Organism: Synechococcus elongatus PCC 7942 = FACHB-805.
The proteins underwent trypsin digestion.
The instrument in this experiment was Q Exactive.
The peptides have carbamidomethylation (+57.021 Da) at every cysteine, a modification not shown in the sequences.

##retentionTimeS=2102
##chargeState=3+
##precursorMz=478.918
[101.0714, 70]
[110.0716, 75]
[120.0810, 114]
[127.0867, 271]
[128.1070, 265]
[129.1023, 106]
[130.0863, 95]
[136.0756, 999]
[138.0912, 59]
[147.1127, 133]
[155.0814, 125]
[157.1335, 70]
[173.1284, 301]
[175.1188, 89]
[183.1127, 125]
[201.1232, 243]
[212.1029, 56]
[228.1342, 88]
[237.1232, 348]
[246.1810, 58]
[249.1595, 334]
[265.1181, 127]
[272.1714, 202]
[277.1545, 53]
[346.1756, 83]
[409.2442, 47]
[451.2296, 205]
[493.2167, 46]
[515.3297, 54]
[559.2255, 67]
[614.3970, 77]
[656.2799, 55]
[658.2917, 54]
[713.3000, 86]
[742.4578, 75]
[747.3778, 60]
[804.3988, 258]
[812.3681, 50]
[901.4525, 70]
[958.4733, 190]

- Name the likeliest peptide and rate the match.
  VTYIGPGGSGHYVK - 0.99

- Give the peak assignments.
  y1 (147.1127), y2 (246.1810), y3 (409.2442), y7 (747.3778), y8 (804.3988), y9 (901.4525), y9²⁺ (451.2296), y10 (958.4733), b2 (201.1232), y1-H2O (129.1023), y1-NH3 (130.0863), b2-H2O (183.1127), b3-H2O (346.1756), a2 (173.1284), GP-CO internal (127.0867), GP internal (155.0814), GPG internal (212.1029), TY-CO internal (237.1232), YI-CO internal (249.1595), TY internal (265.1181), YI internal (277.1545), PGGSGH internal (493.2167), imm. H (110.0716), imm. Y (136.0756)

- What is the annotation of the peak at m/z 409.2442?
  At m/z 409.2442 the ion is y3, which denotes the last 3 residues (YVK), charge 1+.

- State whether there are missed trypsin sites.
  There are none.

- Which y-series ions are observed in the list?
  y1, y2, y3, y7, y8, y9 and y10.